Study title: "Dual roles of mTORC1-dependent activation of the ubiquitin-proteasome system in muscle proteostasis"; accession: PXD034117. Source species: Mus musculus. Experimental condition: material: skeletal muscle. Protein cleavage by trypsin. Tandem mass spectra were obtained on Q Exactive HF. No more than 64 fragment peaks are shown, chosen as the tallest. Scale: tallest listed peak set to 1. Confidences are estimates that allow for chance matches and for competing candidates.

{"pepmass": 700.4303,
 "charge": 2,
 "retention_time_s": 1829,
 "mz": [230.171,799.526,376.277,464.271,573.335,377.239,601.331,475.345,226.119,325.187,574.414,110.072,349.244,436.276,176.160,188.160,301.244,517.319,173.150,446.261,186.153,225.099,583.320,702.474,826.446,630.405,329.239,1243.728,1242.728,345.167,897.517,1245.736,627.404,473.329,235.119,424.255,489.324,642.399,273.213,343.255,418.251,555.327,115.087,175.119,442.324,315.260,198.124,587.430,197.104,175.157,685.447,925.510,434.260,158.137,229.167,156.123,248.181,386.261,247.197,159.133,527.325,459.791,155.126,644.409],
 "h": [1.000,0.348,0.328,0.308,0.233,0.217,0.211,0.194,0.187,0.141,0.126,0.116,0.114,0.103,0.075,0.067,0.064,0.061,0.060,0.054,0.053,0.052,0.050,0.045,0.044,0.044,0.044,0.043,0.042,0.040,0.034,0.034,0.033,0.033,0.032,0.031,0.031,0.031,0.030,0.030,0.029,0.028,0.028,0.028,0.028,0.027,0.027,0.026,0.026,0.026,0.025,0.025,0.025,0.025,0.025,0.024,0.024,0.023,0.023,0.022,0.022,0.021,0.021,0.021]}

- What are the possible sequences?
  (tmt)-FSHPQVVK(tmt), 99%

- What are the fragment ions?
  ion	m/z
y1 +K(tmt)	376.277
y2 +V	475.345
y3 +V	574.414
y4 +Q	702.474
y5 +P	799.526
b1 +(tmt)-F	377.239
b2 +S	464.271
b3 +H	601.331
b5 +PQ	826.446
b6 +V	925.510
y4-17	685.447
b2-18	446.261
b3-18	583.320
a1	349.244
a2	436.276
a3	573.335
a6	897.517
int. SH-28	197.104
int. PQ-28	198.124
int. SH	225.099
int. PQ	226.119
int. HP	235.119
int. PQV	325.187
int. PQVV	424.255
immonium H	110.072
intact tag	230.171

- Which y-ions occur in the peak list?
  y1, y2, y3, y4 and y5.